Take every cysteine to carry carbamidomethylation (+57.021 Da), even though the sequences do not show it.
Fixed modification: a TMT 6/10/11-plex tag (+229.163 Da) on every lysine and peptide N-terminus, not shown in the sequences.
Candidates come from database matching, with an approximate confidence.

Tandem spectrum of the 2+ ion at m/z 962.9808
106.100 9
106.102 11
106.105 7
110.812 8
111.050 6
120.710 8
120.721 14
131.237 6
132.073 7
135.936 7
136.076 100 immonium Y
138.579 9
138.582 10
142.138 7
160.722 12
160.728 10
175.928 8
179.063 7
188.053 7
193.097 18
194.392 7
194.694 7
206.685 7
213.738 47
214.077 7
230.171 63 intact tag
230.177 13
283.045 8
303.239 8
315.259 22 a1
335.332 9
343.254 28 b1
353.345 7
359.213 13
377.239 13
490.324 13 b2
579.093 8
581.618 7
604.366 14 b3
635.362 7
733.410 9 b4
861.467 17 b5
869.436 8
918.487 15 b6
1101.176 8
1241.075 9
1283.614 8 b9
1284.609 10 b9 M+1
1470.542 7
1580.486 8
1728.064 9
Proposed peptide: IFNEQGYSDYVVVY
ID confidence: secure
Alternatives: nothing close
Modified residues: only the fixed ones
Chemical formula: C88[13C]4H130N17[15N]O27
Cleavages seen: 7 of 13
Protein: Ubiquitin thioesterase otubain-like (CG4968, Q9VL00)
Location: 151-164
Protein's organism: Drosophila melanogaster
Order not shown by the fragments: Y7-D9, Y10-Y14

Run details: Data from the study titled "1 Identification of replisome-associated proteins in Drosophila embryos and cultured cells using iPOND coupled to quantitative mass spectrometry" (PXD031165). The sample originates from Drosophila melanogaster. Experimental condition: material: whole embryos; time: 3-5 h after egg laying (post-MZT); extract: iPOND streptavidin pull-down of EdU-labelled nascent chromatin; multiplexed conditions: EdU pulse and thymidine chase replicates. The proteins underwent trypsin digestion. Fragmentation | HCD.